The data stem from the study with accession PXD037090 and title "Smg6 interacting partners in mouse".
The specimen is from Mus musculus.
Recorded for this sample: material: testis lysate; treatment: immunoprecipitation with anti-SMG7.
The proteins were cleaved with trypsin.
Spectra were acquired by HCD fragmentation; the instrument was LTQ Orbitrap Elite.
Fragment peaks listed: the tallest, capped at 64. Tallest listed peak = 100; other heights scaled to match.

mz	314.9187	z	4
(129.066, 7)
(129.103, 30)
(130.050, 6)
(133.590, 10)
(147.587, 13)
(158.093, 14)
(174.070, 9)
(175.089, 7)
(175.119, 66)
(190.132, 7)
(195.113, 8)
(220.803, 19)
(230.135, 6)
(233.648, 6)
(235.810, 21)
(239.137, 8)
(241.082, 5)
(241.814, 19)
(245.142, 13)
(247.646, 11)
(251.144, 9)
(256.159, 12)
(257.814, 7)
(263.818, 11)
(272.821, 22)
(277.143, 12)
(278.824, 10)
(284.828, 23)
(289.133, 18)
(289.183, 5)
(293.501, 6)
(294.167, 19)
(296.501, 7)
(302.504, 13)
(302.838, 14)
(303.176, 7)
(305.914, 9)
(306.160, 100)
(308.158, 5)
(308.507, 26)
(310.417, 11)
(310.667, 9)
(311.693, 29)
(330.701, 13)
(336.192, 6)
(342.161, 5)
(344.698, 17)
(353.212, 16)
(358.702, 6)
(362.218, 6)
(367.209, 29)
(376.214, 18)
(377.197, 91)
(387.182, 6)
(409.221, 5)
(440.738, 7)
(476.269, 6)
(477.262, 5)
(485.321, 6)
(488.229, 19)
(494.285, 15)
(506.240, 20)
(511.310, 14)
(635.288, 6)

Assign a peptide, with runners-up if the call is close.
{"HRISKEEAMR": "confident"}

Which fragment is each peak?
147.587 (b2 2+) | 158.093 (y1-NH3) | 175.119 (y1) | 247.646 (b4 2+) | 251.144 (b6 3+) | 277.143 (b2-NH3) | 289.133 (y2-NH3) | 294.167 (b2) | 306.160 (y2) | 310.417 (precursor-H2O 4+) | 310.667 (precursor-H2O 4+ 13C) | 311.693 (b5 2+) | 367.209 (b6-H2O 2+) | 376.214 (b6 2+) | 377.197 (y3) | 440.738 (b7 2+) | 476.269 (b4-H2O) | 477.262 (b4-NH3) | 485.321 (internal RISK) | 488.229 (y4-H2O) | 494.285 (b4) | 506.240 (y4) | 635.288 (y5)

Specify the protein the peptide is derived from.
Large ribosomal subunit protein uL5 (Rpl11, Q9CXW4), residues 155 to 164.